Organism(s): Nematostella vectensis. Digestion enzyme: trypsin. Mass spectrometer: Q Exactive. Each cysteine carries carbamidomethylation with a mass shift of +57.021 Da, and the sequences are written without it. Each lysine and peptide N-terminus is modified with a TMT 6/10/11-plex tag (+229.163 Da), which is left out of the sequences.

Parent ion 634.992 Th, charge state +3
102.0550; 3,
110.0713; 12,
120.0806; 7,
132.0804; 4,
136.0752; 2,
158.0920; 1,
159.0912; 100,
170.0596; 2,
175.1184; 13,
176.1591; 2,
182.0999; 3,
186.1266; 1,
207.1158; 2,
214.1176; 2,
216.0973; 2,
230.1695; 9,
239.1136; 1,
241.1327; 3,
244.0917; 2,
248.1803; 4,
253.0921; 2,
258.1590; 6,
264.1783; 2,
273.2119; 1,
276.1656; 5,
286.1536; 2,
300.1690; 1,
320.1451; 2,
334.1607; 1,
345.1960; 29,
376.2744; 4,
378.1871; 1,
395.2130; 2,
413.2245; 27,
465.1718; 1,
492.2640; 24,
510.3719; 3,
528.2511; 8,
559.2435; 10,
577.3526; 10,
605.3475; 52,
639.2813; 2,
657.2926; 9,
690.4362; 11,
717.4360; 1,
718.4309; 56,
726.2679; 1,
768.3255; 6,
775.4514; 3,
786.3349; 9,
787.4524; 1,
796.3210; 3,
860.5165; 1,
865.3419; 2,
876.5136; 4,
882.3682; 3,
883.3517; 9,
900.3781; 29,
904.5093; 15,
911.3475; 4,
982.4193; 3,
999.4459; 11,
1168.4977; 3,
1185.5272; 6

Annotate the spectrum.
159.0912 [W immonium]; 718.4309 [b4+]; 605.3475 [b3+]; 345.1960 [b1+]; 900.3781 [y7+]; 413.2245 [y3+]; 492.2640 [b2+]; 904.5093 [b5+]; 175.1184 [y1+]; 110.0713 [H immonium]; 999.4459 [y8+]; 690.4362 [a4+]; 577.3526 [a3+]; 657.2926 [y5+]; 883.3517 [y7-NH3+]; 230.1695 [tag ion]; 786.3349 [y6+]; 528.2511 [y4+]; 120.0806 [F immonium]; 768.3255 [y6-H2O+]; 258.1590 [int(WV-CO)]; 1185.5272 [y9+]; 276.1656 [y2+]; 876.5136 [a5+]; 1168.4977 [y9-NH3+]; 102.0550 [E immonium]; 982.4193 [y8-NH3+]; 882.3682 [y7-H2O+]; 244.0917 [int(NE)]; 395.2130 [y3-H2O+]; 253.0921 [int(DH)]; 207.1158 [y3++]; 216.0973 [int(NE-CO)]; 214.1176 [int(VN)]; 286.1536 [int(WV)]; 320.1451 [y5-H2O++]; 639.2813 [y5-H2O+]; 300.1690 [int(IW)]; 239.1136 [int(HT)]; 158.0920 [y1-NH3+]

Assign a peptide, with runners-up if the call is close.
#1 N[Deamidated]FLIWVNEEDHTR (prob. 99%)

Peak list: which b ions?
b1, b2, b3, b4 and b5.